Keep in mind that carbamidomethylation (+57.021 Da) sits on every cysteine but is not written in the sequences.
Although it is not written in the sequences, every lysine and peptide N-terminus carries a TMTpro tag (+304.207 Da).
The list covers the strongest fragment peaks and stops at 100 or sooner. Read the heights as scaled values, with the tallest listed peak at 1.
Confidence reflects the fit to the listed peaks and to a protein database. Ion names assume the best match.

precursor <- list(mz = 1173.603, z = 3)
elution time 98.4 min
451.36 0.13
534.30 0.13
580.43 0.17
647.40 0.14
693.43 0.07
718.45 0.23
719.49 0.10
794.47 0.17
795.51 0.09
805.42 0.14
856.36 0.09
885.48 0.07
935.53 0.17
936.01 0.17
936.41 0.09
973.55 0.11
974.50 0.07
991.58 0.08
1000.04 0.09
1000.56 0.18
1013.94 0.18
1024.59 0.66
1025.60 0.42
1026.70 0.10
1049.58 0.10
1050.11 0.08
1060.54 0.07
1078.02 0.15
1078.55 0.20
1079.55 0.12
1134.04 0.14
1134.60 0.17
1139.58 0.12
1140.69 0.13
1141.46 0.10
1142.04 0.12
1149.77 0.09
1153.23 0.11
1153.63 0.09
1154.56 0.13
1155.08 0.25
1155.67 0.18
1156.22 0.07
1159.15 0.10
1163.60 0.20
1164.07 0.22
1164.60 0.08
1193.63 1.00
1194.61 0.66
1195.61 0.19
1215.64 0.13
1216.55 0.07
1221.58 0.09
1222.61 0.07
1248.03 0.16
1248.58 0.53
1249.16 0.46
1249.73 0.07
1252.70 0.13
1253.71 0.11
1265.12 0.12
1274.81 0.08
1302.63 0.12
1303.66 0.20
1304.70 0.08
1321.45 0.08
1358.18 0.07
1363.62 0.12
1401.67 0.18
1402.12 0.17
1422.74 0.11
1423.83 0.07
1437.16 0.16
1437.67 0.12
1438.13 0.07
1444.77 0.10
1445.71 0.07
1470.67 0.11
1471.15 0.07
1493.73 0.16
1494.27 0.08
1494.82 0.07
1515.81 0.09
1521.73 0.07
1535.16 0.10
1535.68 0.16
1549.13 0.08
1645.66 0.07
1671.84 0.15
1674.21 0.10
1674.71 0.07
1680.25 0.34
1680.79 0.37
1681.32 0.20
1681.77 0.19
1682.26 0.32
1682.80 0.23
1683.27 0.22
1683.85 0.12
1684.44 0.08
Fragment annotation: 451.36 is y1, 580.43 is y2, 693.43 is y3, 794.47 is y4, 1024.59 is y6, 1274.81 is y8, 1444.77 is y10, 1515.81 is y11, 856.36 is y13^2, 885.48 is y14^2, 935.53 is y15^2, 1000.04 is y16^2, 1164.07 is y19^2, 1221.58 is y20^2, 1265.12 is y21^2, 1401.67 is y23^2, 1437.16 is y24^2, 1493.73 is y25^2, 534.30 is b2, 647.40 is b3, 718.45 is b4, 805.42 is b5, 991.58 is b6, 1078.55 is b7, 1193.63 is b8, 1248.58 is b21^2, 973.55 is b6-H2O, 1060.54 is b7-H2O, 719.49 is b4 13C, 795.51 is y4 13C, 1025.60 is y6 13C, 1079.55 is b7 13C, 1194.61 is b8 13C, 1445.71 is y10 13C
Peptide: TQLASWSDPTEETGPVAGILDTETLEK and a sodium ion in place of a proton (+21.982 Da), position not fixed by the fragments (strong, 90%)
Precursor neutral mass: 3517.787 Da

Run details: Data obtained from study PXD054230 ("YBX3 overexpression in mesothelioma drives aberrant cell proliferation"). Source organism: Homo sapiens. OOPS (AGPC phase partition) interfaces and inputs solubilised in RapiGest, reduced, alkylated, trypsin digested, TMTpro labelled, high-pH reverse-phase fractionated; nano-LC C18 on Orbitrap Eclipse, DDA with TMT MS2/MS3. Conditions of this sample: material: cultured cells; mixed conditions: mesothelioma patient-derived cell lines 7T, 8T, 13T and healthy primary control cells. Cleavage enzyme: trypsin. Fragmentation | CID. Low-resolution MS/MS; allow 0.5 m/z on fragment masses.